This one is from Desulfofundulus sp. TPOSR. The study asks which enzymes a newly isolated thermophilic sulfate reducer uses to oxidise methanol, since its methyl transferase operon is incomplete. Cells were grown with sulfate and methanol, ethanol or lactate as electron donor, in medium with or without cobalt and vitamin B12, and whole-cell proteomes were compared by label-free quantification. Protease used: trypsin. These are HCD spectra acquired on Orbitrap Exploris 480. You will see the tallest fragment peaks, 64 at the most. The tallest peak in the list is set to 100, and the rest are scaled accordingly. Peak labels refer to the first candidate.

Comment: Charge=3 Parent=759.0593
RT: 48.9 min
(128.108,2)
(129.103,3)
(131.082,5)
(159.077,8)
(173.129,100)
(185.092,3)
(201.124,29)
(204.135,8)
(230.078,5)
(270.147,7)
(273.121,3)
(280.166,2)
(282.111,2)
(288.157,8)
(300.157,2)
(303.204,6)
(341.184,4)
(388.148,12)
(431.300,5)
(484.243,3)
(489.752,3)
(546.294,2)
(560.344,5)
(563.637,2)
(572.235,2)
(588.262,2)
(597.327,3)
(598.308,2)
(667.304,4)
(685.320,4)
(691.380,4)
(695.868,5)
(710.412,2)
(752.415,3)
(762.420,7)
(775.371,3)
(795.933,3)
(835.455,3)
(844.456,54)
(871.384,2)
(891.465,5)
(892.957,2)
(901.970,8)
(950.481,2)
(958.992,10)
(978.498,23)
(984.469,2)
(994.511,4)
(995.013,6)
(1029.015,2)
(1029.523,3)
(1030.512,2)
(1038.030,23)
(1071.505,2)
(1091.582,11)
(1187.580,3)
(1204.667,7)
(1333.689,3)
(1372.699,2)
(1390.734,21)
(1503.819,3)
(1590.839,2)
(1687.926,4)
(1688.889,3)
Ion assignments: 129.103 = y1-H2O, 131.082 = SA-CO internal, 159.077 = SA internal, 173.129 = a2, 185.092 = PS internal, 201.124 = b2, 204.135 = y2, 230.078 = ND internal, 270.147 = b3-H2O, 273.121 = SAN internal, 288.157 = b3, 300.157 = IGE internal, 303.204 = y3, 341.184 = b4-H2O, 388.148 = SAND internal, 431.300 = y4, 484.243 = PSIGE internal, 489.752 = y9 2+, 546.294 = y10 2+, 560.344 = y5, 588.262 = b6, 597.327 = PSIGEL internal, 667.304 = b7-H2O, 685.320 = b7, 691.380 = y6, 695.868 = y13 2+, 752.415 = y14 2+, 762.420 = y7, 795.933 = y15 2+, 835.455 = y16-H2O 2+, 844.456 = y16 2+, 891.465 = y8, 892.957 = y17-H2O 2+, 901.970 = y17 2+, 950.481 = y18-NH3 2+, 958.992 = y18 2+, 978.498 = y9, 994.511 = y19 2+, 995.013 = y19 2+ 13C, 1029.015 = y20-H2O 2+, 1029.523 = y20-H2O 2+ 13C, 1038.030 = y20 2+, 1071.505 = b11, 1091.582 = y10, 1204.667 = y11, 1390.734 = y13, 1503.819 = y14, 1590.839 = y15
Top candidate: SISANDPSIGELISEAMEKVGK
Reliability: confident, 99%
Modifications: none | Theoretical neutral mass: 2274.1413 Da | Precursor error: +6.5 ppm | Explained intensity: 92% | Bonds covered: 18 of 21 | Neutral mass: 2274.156 Da | Specificity: one end was not made by the enzyme | Order taken from the database: S1-I2, G10-E11, G21-K22